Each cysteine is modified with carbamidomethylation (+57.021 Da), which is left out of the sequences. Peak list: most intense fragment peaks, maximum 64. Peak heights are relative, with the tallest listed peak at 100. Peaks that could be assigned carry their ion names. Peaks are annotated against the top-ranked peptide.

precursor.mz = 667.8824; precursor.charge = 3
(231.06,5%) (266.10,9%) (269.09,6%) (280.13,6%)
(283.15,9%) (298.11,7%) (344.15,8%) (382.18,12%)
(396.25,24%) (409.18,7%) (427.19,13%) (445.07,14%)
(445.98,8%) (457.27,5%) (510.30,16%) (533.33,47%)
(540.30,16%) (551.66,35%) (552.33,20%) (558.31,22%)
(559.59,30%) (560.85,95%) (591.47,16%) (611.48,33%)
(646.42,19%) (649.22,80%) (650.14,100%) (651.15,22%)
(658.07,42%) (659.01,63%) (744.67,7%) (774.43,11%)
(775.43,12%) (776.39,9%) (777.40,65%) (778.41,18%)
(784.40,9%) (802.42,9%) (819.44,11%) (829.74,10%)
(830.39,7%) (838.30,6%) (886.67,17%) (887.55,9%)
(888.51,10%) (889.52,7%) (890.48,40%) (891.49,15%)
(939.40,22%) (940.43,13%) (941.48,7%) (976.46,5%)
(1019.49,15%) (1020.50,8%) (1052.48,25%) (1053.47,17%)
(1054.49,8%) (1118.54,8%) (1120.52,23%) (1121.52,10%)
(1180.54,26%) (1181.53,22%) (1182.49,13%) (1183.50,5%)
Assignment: none found
Measured neutral mass: 2000.625 Da

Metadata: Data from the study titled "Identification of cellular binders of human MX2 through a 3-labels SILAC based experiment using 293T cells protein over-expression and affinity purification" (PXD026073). In terms of species, the sample is from Homo sapiens. The sample: strain: 293T; material: cell lysate; extract: streptavidin affinity purification. Peptides were generated by digestion with trypsin. The measurements were made on LTQ Orbitrap Velos. MS2 resolution: low (0.5 m/z tolerance).